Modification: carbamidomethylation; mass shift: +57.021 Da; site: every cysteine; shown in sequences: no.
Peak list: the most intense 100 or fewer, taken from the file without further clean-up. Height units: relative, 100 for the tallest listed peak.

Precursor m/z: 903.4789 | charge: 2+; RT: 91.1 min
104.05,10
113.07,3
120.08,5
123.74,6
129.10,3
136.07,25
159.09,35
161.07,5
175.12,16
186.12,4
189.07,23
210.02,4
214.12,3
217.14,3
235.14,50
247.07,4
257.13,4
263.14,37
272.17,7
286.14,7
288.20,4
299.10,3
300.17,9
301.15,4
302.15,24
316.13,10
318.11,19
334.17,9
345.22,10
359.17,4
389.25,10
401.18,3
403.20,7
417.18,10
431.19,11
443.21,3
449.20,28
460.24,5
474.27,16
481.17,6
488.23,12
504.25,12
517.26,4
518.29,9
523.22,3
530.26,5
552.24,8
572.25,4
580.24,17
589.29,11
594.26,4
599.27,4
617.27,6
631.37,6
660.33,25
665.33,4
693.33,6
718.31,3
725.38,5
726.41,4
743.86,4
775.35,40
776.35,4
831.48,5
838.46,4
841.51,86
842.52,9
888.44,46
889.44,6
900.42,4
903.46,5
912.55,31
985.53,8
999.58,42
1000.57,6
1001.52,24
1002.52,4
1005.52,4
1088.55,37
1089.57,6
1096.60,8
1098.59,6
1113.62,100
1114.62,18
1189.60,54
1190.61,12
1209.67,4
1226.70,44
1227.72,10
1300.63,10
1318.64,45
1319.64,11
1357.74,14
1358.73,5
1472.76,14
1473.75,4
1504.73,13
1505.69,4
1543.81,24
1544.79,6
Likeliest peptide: YVADMINSAPLLETLR [very strong, 99%]
Modifications: none
Elemental formula: C80H132N20O25S
Matched intensity: 51%
Bond coverage: 13 of 15
Order taken from the database: Y1-V2, P10-L11
Identified fragments:
y1 +R: 175.12
y2 +L: 288.20
y3 +T: 389.25
y4 +E: 518.29
y5 +L: 631.37
y7 +PL: 841.51
y8 +A: 912.55
y9 +S: 999.58
y10 +N: 1113.62
y11 +I: 1226.70
y12 +M: 1357.74
y13 +D: 1472.76
y14 +A: 1543.81
b2 +YV: 263.14
b3 +A: 334.17
b4 +D: 449.20
b5 +M: 580.24
b6 +I: 693.33
y10-NH3: 1096.60
y11-NH3: 1209.67
b4-H2O: 431.19
a2: 235.14
a5: 552.24
a6: 665.33
int DM: 247.07
int VAD: 286.14
int ADM: 318.11
int MIN: 359.17
int VADM: 417.18
immonium M: 104.05
immonium Y: 136.07
y7 isotope: 842.52
y9 isotope: 1000.57
y10 isotope: 1114.62
y11 isotope: 1227.72
y13 isotope: 1473.75
Apparently also in the isolation window: GMLWETSLLDADEGIR (2+, m/z 903.44): b2 189.07, b3 302.15, y3 345.22, y4 474.27, b4 488.23, y5 589.29, b5 617.27, y6 660.33, b6 718.31, y7 775.35, y8 888.44, y9 1001.52, y10 1088.55, y11 1189.60, y12 1318.64, y13 1504.73

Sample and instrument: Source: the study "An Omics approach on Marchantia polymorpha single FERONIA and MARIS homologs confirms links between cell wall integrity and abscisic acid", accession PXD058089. Sample source (organism): Marchantia polymorpha. Recorded for this sample: run type: fraction series; material: thallus with rhizoids; pooled conditions: Tak-1, Tak-2, Mpfer-1, Mpmri-1; extract: strong cation exchange fractionation; fraction: SCX fraction 8. Digested with trypsin. Fragmentation by HCD; spectra measured on Q Exactive Plus.